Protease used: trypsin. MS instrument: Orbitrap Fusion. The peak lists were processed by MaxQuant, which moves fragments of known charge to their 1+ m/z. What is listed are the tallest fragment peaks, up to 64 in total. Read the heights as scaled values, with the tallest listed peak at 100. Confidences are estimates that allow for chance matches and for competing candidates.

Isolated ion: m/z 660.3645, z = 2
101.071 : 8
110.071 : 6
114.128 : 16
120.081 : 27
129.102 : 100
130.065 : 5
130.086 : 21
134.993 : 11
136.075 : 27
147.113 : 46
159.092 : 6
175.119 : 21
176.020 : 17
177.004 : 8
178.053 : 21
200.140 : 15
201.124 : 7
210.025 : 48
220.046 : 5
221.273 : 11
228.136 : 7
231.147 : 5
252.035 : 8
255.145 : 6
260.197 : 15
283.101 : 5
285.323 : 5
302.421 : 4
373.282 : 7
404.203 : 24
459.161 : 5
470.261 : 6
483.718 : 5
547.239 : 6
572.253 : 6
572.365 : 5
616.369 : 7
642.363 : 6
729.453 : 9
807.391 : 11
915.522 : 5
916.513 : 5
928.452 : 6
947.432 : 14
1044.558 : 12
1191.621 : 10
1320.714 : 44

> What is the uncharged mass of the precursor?
From (m/z − 1.00728) × 2 we get 1318.714 Da.

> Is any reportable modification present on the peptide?
Negative.

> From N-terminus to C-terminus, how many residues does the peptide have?
12 residues in total.

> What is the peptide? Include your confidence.
KFEGEIGADLIK (confidence 0.99)

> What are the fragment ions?
147.113 y1, 260.197 y2, 373.282 y3, 616.369 y6, 729.453 y7, 915.522 y9, 1044.558 y10, 1191.621 y11, 947.432 b9, 129.102 y1-H2O, 130.086 y1-NH3, 120.081 imm. F